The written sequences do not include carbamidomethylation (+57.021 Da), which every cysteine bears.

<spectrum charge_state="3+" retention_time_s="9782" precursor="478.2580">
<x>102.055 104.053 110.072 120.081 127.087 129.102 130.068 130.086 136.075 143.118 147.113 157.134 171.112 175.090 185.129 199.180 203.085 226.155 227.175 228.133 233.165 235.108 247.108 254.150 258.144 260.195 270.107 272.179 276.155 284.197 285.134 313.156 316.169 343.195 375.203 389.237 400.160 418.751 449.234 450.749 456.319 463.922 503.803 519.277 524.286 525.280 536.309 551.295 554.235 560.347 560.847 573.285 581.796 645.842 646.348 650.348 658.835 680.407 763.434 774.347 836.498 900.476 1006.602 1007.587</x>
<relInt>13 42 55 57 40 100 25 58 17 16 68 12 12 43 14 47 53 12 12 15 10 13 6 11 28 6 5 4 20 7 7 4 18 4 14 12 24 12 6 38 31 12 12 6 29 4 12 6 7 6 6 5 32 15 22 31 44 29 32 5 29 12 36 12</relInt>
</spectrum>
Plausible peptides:
1. [Carbamyl]-VKDFHINFLEK | very strong
Formula: C67H101N17O18; Mass error: +0.8 ppm; Bonds covered: 10 of 10; Source protein: Alanine aminotransferase 2 (GPT2, Q8TD30); Protein positions: 511-521; Stretches of unproven order: none
Fragment matches: 102.055 (imm. E), 110.072 (imm. H), 120.081 (imm. F), 127.087 (b2-H2O++), 129.102 (y1-H2O), 130.068 (y2-NH3++), 130.086 (y1-NH3), 147.113 (y1), 228.133 (int(IN)), 254.150 (b2-NH3), 258.144 (y2-H2O), 276.155 (y2), 285.134 (int(FH)), 375.203 (int(INF)), 389.237 (y3), 400.160 (int(DFH)), 449.234 (b7++), 450.749 (y7++), 519.277 (y4-NH3), 524.286 (y8++), 536.309 (y4), 573.285 (y9-NH3++), 581.796 (y9++), 645.842 (y10++), 646.348 (y10++ 13C), 650.348 (y5), 763.434 (y6), 900.476 (y7)

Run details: In terms of species, the sample is from Homo sapiens. Conditions of this sample: strain: LoVo. The digest was prepared with trypsin. Peptides were fragmented with HCD.